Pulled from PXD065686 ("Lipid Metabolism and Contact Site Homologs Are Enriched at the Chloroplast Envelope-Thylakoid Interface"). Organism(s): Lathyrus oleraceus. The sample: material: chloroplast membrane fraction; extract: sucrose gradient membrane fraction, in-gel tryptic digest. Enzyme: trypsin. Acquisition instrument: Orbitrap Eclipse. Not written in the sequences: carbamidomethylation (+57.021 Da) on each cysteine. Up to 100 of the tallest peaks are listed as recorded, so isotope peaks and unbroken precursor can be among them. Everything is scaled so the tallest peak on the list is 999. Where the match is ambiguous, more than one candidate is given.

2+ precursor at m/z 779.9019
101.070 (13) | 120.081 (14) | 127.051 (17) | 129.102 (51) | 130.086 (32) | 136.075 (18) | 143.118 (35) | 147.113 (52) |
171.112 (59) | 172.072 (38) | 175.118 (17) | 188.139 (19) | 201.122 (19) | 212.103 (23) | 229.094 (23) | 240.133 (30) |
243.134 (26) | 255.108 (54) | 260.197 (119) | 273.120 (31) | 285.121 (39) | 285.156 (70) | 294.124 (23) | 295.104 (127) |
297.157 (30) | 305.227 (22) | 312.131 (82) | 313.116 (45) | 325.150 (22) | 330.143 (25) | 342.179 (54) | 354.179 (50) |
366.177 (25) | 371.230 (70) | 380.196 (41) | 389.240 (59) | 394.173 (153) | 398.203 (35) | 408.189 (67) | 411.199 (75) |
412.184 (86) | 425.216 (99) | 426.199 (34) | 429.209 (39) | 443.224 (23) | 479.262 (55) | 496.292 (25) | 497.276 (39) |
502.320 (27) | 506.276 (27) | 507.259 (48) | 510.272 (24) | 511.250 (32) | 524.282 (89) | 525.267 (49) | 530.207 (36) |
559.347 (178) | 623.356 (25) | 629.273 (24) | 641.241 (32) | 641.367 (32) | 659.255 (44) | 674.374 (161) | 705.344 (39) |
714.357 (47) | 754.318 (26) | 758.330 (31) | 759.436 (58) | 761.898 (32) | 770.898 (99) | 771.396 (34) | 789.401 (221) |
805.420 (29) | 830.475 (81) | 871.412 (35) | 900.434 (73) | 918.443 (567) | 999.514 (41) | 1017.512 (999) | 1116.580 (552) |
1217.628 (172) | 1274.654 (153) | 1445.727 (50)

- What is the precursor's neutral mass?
  M = (m/z − 1.00728) × 2 = 1557.789 Da.

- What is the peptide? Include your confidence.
  #1 IGNGTVVEDDGLELK (confidence 99%)

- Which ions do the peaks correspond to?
  129.102 y1-H2O, 130.086 y1-NH3, 143.118 a2, 147.113 y1, 171.112 b2, 172.072 internal GN, 201.122 internal TV, 229.094 internal GNG, 243.134 internal LE, 255.108 internal NGT-H2O, 260.197 y2, 273.120 internal NGT, 285.156 b3, 325.150 b4-NH3, 330.143 internal GNGT, 342.179 b4, 371.230 y3-H2O, 389.240 y3, 425.216 b5-H2O, 426.199 b5-NH3, 443.224 b5, 502.320 y4, 524.282 b6-H2O, 525.267 b6-NH3, 559.347 y5, 623.356 b7-H2O, 641.367 b7, 674.374 y6, 714.357 y14-H2O++, 770.898 precursor-H2O++, 771.396 precursor-H2O++ iso1, 789.401 y7, 900.434 y8-H2O, 918.443 y8, 1017.512 y9, 1116.580 y10, 1217.628 y11, 1274.654 y12, 1445.727 y14

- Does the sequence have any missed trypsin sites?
  Missed cleavages: none.

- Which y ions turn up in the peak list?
  y1, y2, y3, y4, y5, y6, y7, y8, y9, y10, y11, y12 and y14.